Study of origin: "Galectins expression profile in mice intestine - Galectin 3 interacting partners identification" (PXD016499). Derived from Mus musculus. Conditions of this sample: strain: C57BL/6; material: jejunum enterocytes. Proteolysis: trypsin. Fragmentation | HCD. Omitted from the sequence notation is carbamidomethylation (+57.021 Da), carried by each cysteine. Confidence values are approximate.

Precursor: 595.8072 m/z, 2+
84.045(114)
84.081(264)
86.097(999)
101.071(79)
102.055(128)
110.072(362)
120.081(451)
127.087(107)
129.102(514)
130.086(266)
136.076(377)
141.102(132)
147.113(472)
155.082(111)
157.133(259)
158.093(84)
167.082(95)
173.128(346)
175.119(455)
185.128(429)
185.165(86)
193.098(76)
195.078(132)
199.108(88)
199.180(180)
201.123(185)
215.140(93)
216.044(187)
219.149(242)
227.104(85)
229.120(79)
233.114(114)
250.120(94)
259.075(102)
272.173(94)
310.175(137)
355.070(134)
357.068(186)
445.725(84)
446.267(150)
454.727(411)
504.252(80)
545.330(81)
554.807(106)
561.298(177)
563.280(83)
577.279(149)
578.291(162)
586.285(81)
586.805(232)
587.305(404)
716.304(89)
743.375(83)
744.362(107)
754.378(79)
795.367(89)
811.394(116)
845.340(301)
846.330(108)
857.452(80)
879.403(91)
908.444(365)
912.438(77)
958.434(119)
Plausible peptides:
1. QM(ox)EQIVEGIK	fairly confident
Chemical formula: C50H87N13O18S
Precursor mass error: -1.2 ppm
Intensity explained: 31%
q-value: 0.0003
Protein match: Coiled-coil domain-containing protein 93 (Ccdc93, Q7TQK5)
Residues whose order the peaks leave open: Q1-I5, E7-I9
Interpreted peaks:
84.045(114) (immonium E-H2O)
84.081(264) (immonium K-NH3)
86.097(999) (immonium L/I)
101.071(79) (a1)
102.055(128) (immonium E)
110.072(362) (n/a)
120.081(451) (n/a)
127.087(107) (n/a)
129.102(514) (y1-H2O)
130.086(266) (y1-NH3)
136.076(377) (n/a)
141.102(132) (n/a)
147.113(472) (y1)
155.082(111) (n/a)
157.133(259) (n/a)
158.093(84) (n/a)
167.082(95) (n/a)
173.128(346) (n/a)
175.119(455) (n/a)
185.128(429) (n/a)
185.165(86) (n/a)
193.098(76) (n/a)
195.078(132) (n/a)
199.108(88) (n/a)
199.180(180) (n/a)
201.123(185) (n/a)
215.140(93) (n/a)
216.044(187) (n/a)
219.149(242) (n/a)
227.104(85) (n/a)
229.120(79) (n/a)
233.114(114) (n/a)
250.120(94) (n/a)
259.075(102) (b2-NH3)
272.173(94) (n/a)
310.175(137) (n/a)
355.070(134) (n/a)
357.068(186) (n/a)
445.725(84) (n/a)
446.267(150) (y4)
454.727(411) (n/a)
504.252(80) (n/a)
545.330(81) (y5)
554.807(106) (n/a)
561.298(177) (n/a)
563.280(83) (n/a)
577.279(149) (n/a)
578.291(162) (n/a)
586.285(81) (n/a)
586.805(232) (precursor-H2O++)
587.305(404) (precursor-NH3++)
716.304(89) (n/a)
743.375(83) (n/a)
744.362(107) (n/a)
754.378(79) (n/a)
795.367(89) (n/a)
811.394(116) (n/a)
845.340(301) (n/a)
846.330(108) (n/a)
857.452(80) (n/a)
879.403(91) (n/a)
908.444(365) (n/a)
912.438(77) (n/a)
958.434(119) (n/a)